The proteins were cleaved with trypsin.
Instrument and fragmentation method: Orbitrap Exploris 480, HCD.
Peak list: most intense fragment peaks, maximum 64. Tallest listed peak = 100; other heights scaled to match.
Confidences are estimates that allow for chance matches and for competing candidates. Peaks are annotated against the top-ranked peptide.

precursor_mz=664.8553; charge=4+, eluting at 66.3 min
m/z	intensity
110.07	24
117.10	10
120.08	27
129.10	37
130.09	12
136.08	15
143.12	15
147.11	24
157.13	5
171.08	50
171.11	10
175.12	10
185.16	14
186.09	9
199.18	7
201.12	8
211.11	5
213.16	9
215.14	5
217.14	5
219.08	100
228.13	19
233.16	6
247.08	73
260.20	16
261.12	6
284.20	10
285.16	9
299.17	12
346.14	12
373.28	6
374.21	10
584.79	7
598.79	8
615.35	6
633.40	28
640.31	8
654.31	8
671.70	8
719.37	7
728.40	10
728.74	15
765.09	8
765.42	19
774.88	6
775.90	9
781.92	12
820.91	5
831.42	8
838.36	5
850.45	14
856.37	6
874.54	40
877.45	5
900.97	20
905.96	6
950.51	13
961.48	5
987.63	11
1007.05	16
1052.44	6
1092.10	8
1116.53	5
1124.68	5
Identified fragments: 110.07 immonium H, 129.10 y1-H2O, 130.09 y1-NH3, 136.08 immonium Y, 143.12 internal GI-CO, 147.11 y1, 171.11 internal GI, 185.16 internal LV-CO, 186.09 internal QG, 201.12 internal VT, 213.16 internal LV, 219.08 a2, 228.13 internal VQ, 247.08 b2, 260.20 y2, 261.12 internal PY, 284.20 internal GIL, 285.16 internal VQG, 299.17 internal QGI, 346.14 b3, 373.28 y3, 374.21 internal LPY, 633.40 y5, 671.70 y18^3+, 728.40 y20^3+, 728.74 y20^3+ isotope, 781.92 y14^2+, 850.45 y15^2+, 874.54 y8, 900.97 y16^2+, 950.51 y17^2+, 987.63 y9, 1007.05 y18^2+, 1092.10 y20^2+, 1124.68 y10
Possible sequences:
  DMVQGILVTHGHEDHIGALPYLLK - 99%
Modifications: none
Formula: C120H190N32O34S
Precursor mass error: +2.9 ppm
Explained intensity: 71%
Bonds covered: 15 of 23
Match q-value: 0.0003